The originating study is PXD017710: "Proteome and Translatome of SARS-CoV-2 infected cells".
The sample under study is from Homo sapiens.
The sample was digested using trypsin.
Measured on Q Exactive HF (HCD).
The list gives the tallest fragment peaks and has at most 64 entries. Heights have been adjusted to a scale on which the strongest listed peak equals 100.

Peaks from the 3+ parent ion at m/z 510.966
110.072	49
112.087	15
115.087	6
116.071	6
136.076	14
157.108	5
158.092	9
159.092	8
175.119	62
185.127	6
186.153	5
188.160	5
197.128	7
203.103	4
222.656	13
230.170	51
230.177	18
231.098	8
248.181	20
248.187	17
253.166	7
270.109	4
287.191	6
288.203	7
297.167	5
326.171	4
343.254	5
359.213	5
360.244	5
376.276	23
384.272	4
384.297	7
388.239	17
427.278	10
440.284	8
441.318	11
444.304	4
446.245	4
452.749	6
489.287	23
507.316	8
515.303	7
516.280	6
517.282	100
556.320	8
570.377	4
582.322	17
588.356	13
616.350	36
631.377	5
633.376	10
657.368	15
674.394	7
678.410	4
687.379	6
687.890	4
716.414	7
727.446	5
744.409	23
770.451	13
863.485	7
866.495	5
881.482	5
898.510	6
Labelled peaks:
175.119 → y1 +R
444.304 → y3 +LR
222.656 → y3^2
674.394 → y5 +TE
287.191 → b1 +(tmt)-G
388.239 → b2 +T
517.282 → b3 +E
616.350 → b4 +V
744.409 → b5 +Q
157.108 → y1-H2O
158.092 → y1-NH3
427.278 → y3-NH3
556.320 → y4-NH3
657.368 → y5-NH3
770.451 → y6-NH3
898.510 → y7-NH3
360.244 → a2
489.287 → a3
588.356 → a4
716.414 → a5
203.103 → int(TE-CO)
231.098 → int(TE)
112.087 → immonium R-NH3
230.170 → intact tag
First choice: (tmt)-GTEVQLTELRR
Assignment confidence: very strong, 99%
Elemental formula: C62[13C]4H116N19[15N]O21 | Calculated monoisotopic mass: 1529.8728 Da | Matched intensity: 57% | Backbone bonds with an ion: 8 of 10 | Source protein: Keratin, type I cytoskeletal 20 (KRT20, P35900) | Taxon: Homo sapiens | Observed mass: 1529.876 Da | Order not shown by the fragments: T7-E8, L9-R10